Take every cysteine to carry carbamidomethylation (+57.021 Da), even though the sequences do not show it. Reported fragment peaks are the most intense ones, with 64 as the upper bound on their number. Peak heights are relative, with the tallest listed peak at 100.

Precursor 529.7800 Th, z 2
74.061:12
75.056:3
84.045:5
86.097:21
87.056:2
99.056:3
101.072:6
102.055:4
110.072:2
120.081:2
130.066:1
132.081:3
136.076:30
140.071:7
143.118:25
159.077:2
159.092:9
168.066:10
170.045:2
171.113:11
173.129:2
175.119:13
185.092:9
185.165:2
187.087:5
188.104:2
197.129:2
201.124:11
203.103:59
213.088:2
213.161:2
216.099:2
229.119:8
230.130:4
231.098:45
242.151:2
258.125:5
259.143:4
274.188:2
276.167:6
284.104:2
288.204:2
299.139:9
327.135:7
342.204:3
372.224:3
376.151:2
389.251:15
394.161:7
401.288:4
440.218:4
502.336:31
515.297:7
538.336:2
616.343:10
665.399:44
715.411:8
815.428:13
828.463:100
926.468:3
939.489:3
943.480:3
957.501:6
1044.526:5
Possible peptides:
1. TEYYLLTR (99%)
Mods: none | Elemental formula: C49H75N11O15 | Theoretical neutral mass: 1057.5444 Da | Share of listed intensity explained: 68% | Cleavages seen: 7 of 7 | Order not shown by the fragments: none
Ions assigned: y1 175.119, y2 276.167, y3 389.251, y4 502.336, y5 665.399, y6 828.463, y7 957.501, b2 231.098, b3 394.161, y2-NH3 259.143, y3-NH3 372.224, y7-H2O 939.489, b2-H2O 213.088, b3-H2O 376.151, a1 74.061, a2 203.103, internal YY-CO 299.139, internal YY 327.135, internal YYL 440.218, Imm-E-H2O 84.045, Imm-L/I 86.097, Imm-E 102.055, Imm-Y 136.076

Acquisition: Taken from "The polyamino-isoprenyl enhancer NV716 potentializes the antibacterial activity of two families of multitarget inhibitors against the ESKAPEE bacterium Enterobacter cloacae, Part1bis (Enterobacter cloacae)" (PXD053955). The sample was sourced from Enterobacter cloacae. The sample: strain: ATCC 23355; material: cell lysate; extract: streptavidin enrichment of click-labelled proteins. The peptides result from digestion with trypsin. The peptides were measured on Q Exactive Plus. Fragment m/z values are singly charged equivalents where a charge could be assigned, and as recorded otherwise.